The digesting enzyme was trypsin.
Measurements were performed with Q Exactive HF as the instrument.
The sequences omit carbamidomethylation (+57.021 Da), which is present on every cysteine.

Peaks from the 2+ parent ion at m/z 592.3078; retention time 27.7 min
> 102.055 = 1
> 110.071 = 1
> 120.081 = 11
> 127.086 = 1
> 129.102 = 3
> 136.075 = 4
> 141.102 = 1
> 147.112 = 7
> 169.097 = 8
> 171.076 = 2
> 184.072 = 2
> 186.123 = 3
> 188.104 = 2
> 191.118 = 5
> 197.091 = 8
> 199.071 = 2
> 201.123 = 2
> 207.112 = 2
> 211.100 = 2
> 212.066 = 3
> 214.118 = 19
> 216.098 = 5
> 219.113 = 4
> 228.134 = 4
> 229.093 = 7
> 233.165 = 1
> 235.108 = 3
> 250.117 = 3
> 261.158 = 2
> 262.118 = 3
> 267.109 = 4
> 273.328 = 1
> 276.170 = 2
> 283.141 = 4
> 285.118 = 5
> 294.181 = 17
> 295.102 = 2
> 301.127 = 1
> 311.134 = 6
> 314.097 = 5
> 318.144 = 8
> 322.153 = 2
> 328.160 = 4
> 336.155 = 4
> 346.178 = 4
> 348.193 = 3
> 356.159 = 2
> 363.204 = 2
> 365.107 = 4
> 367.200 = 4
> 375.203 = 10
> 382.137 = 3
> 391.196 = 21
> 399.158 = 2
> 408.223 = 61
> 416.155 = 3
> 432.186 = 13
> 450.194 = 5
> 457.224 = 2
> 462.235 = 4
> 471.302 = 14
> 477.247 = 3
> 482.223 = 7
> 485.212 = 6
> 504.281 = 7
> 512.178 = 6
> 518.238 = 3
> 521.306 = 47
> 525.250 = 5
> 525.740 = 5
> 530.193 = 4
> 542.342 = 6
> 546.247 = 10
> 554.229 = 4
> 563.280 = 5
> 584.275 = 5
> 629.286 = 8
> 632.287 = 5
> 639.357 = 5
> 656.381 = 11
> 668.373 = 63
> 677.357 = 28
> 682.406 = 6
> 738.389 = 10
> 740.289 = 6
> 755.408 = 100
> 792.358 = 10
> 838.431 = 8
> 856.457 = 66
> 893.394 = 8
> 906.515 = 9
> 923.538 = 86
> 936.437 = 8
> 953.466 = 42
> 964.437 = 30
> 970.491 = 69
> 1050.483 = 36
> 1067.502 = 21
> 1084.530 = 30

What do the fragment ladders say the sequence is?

The precursor at m/z 592.3078 with charge 2+ has a neutral mass of 1182.601 Da.

y ladder from the C-terminus, baseline water + proton = 19.018:
y1 147.112: +128.094 = K
y2 294.181: +147.069 = F
y3 408.223: +114.042 = N
y4 521.306: +113.083 = L/I
y5 668.373: +147.067 = F
y6 755.408: +87.035 = S
y7 856.457: +101.049 = T
y8 970.491: +114.034 = N
y9 1084.530: +114.039 = N
From the last y ion to the whole peptide (MH+): 99.08 = V

In the b series, reading runs from the N-terminus and begins at a proton (1.007):
b2 214.118: +213.111 = a gap that may be G + R, or N + V (this step gives no order)
b3 328.160: +114.042 = N

With a calculated mass of 1182.603 Da, VNNTSFINFK is the matched peptide. Note that the steps do not separate L from I.

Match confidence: 99%
Labelled peaks: 120.081 [imm F] | 129.102 [y1-H2O] | 147.112 [y1] | 186.123 [a2] | 188.104 [int NT-CO] | 197.091 [b2-NH3] | 207.112 [int SF-CO] | 214.118 [b2] | 216.098 [int NT] | 228.134 [int IN] | 229.093 [int NN] | 233.165 [int FI-CO] | 235.108 [int SF] | 261.158 [int FI] | 262.118 [int NF] | 276.170 [y2-H2O] | 294.181 [y2] | 311.134 [b3-NH3] | 318.144 [int TSF-H2O] | 328.160 [b3] | 336.155 [int TSF] | 348.193 [int SFI] | 375.203 [int FIN] | 391.196 [y3-NH3] | 408.223 [y3] | 450.194 [int NTSF] | 462.235 [int SFIN] | 477.247 [y8-NH3++] | 504.281 [y4-NH3] | 521.306 [y4] | 668.373 [y5] | 738.389 [y6-NH3] | 755.408 [y6] | 838.431 [y7-H2O] | 856.457 [y7] | 953.466 [y8-NH3] | 970.491 [y8] | 1067.502 [y9-NH3] | 1084.530 [y9]